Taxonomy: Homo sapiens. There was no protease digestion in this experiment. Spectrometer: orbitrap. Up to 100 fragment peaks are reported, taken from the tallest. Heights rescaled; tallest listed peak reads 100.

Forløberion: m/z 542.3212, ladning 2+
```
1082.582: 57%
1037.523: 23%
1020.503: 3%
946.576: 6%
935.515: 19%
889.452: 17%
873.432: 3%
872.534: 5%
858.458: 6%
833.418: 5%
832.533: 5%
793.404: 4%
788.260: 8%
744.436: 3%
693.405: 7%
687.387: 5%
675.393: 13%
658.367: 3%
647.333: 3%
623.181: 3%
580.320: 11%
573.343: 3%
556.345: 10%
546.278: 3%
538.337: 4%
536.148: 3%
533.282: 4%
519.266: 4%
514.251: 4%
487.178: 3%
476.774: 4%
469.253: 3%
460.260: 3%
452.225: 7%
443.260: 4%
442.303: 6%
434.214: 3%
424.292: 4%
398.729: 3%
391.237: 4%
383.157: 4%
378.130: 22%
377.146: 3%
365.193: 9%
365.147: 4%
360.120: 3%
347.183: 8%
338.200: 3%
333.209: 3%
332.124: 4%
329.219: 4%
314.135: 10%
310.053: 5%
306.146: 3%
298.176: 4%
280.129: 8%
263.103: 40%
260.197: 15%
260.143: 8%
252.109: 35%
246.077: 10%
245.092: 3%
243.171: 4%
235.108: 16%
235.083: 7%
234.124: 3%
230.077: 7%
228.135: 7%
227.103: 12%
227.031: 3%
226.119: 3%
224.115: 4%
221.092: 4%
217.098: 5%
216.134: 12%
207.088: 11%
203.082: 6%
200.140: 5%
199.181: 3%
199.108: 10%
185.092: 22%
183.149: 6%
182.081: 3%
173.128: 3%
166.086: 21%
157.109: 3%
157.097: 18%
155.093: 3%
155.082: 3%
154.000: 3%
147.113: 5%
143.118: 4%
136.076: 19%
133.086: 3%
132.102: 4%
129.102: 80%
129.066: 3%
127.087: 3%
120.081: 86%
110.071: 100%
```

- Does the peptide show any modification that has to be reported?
  No.

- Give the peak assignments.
  132.102 [y(1) +L] | 260.197 [y(2) +K] | 391.237 [y(3) +M] | 832.533 [y(7)] | 946.576 [y(8) +N] | 252.109 [b(2) +HN] | 365.193 [b(3) +L] | 452.225 [b(4) +S] | 580.320 [b(5) +K] | 693.405 [b(6) +I] | 476.774 [b(8)^2 +MK] | 243.171 [y(2)-17] | 235.083 [b(2)-17] | 347.183 [b(3)-18] | 434.214 [b(4)-18] | 675.393 [b(6)-18] | 338.200 [b(6)-18^2] | 935.515 [b(8)-17] | 224.115 [a(2)] | 329.219 [internal LSK] | 442.303 [internal LSKI] | 443.260 [internal NLSK] | 460.260 [internal SKIM] | 110.071 [Imm-H]

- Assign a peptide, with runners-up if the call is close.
  HNLSKIMKL
Match confidence: 0.99
Next best: nothing close

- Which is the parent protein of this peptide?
  DNA repair protein RAD50 (RAD50, Q92878), residues 260 to 268.

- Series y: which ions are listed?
  y1, y2, y3, y7 and y8.

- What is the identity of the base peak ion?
  Ion: Imm-H. m/z: 110.071. Corresponds to the immonium ion of histidine.